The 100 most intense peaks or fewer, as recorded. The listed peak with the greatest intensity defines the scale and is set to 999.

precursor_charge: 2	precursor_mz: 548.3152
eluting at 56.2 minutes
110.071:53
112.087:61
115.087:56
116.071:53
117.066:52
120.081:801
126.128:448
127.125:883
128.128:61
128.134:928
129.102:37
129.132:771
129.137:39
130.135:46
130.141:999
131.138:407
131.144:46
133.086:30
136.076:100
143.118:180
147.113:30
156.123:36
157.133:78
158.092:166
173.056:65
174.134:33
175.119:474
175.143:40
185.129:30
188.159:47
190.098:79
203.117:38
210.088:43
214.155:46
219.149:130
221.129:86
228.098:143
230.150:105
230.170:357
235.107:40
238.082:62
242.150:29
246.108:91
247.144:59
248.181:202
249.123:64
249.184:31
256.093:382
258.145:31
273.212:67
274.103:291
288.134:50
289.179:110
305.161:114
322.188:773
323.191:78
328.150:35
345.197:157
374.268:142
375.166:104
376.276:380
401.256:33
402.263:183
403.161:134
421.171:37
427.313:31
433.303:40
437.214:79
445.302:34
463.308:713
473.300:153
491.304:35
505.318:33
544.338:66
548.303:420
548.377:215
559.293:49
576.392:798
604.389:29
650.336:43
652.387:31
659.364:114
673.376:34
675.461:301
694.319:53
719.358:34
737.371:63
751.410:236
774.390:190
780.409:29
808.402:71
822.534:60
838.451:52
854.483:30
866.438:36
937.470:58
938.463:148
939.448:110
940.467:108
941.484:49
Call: DGTFVISK(+229.16) (very high, 99%)
Mods: a TMT 6/10/11-plex tag on K8; Monoisotopic mass: 1094.6175 Da; Mass error: -1.5 ppm; Share of listed intensity explained: 56%; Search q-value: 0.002; Protein's organism: Homo sapiens
Identified fragments: 376.28: y1, 463.31: y2, 576.39: y3, 675.46: y4, 822.53: y5, 173.06: b2, 274.10: b3, 421.17: b4, 445.30: y2-H2O, 256.09: b3-H2O, 403.16: b4-H2O, 246.11: a3, 120.08: imm. F, 230.17: cleaved tag, 126.13: reporter ion, 127.13: reporter ion, 128.13: reporter ion, 128.13: reporter ion, 129.13: reporter ion, 129.14: reporter ion, 130.14: reporter ion, 130.14: reporter ion, 131.14: reporter ion, 131.14: reporter ion

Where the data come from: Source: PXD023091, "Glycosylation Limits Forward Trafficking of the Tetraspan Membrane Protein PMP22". The sample originates from Homo sapiens. Proteins were proteolysed with trypsin. Which fragmentation method? HCD.